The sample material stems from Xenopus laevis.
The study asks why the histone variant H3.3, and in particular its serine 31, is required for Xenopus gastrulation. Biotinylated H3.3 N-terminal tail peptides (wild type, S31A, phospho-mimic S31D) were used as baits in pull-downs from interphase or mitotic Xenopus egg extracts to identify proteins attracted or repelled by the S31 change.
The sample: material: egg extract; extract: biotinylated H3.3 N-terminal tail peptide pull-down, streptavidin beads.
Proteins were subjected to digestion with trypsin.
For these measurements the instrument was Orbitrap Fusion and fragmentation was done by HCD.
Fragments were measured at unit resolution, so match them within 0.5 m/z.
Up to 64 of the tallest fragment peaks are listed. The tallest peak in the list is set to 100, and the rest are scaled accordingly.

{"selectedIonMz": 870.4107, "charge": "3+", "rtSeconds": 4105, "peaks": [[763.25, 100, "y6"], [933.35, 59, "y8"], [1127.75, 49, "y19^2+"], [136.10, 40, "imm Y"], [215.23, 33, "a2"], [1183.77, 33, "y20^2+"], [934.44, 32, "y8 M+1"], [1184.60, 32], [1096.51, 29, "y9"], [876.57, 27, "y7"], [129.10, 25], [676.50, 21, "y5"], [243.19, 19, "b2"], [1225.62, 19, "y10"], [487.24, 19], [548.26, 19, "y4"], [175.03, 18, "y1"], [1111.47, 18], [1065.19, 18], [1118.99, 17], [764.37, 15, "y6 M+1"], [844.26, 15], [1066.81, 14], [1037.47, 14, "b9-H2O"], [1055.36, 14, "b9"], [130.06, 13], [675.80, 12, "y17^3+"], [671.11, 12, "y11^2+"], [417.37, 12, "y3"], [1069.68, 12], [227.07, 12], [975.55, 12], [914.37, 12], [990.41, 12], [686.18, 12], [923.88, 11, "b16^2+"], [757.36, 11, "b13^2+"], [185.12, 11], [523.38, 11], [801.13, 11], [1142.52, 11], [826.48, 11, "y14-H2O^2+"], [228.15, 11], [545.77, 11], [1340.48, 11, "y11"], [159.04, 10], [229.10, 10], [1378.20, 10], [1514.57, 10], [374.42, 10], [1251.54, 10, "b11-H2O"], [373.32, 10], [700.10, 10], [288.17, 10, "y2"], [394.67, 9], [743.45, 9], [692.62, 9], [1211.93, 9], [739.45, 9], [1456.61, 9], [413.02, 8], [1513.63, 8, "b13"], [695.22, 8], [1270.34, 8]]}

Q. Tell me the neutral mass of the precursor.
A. The value is 2608.210 Da, the product of (m/z − 1.00728) and 3.

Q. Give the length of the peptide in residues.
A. Its length is 22 residues.

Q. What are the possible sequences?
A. ELIDNARQDVDDEYGISQMEIR
P(correct): 99%
Not ruled out: none close

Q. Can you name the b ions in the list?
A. b2, b9, b13 and b16.